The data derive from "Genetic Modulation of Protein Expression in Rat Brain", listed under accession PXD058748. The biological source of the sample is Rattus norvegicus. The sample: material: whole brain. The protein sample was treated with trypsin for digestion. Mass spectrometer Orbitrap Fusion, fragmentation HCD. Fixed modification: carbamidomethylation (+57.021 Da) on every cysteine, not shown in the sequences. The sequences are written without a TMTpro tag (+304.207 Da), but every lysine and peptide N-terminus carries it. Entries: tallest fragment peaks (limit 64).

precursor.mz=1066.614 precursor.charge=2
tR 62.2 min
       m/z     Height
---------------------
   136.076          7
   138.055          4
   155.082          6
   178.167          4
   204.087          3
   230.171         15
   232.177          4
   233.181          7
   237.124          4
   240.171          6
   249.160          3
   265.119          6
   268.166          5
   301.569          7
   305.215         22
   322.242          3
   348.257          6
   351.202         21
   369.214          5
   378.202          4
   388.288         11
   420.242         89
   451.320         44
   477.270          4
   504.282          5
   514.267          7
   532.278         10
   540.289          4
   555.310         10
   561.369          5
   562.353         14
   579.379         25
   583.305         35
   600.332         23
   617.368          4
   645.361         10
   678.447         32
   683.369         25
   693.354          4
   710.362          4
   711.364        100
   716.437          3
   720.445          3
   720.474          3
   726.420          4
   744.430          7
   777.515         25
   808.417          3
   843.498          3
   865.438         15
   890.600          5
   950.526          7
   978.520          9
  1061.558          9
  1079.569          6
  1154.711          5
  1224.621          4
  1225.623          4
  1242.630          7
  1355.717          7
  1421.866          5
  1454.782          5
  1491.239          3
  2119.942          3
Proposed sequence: DYQPGITYIVVQK
Match confidence: confident
Molecular formula: C87[13C]14H160N18[15N]4O27; Theoretical neutral mass: 2131.2174 Da; Matched intensity: 78%; Cleavages seen: 12 of 12; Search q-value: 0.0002; Order taken from the database: none
Fragment annotation: 136.076 = imm Y, 155.082 = int(PG), 237.124 = int(TY-CO), 265.119 = int(TY), 268.166 = int(PGI), 305.215 = tag ion, 369.214 = int(PGIT), 378.202 = int(ITY), 420.242 = b1, 451.320 = y1, 477.270 = int(TYIV), 532.278 = int(PGITY), 555.310 = a2, 561.369 = y2-H2O, 562.353 = y2-NH3, 579.379 = y2, 583.305 = b2, 645.361 = int(PGITYI), 678.447 = y3, 683.369 = a3, 693.354 = b3-H2O, 711.364 = b3, 777.515 = y4, 808.417 = b4, 865.438 = b5, 890.600 = y5, 950.526 = a6, 978.520 = b6, 1061.558 = b7-H2O, 1079.569 = b7, 1154.711 = y7, 1224.621 = b8-H2O, 1225.623 = b8-H2O 13C, 1242.630 = b8, 1355.717 = b9, 1421.866 = y10, 1454.782 = b10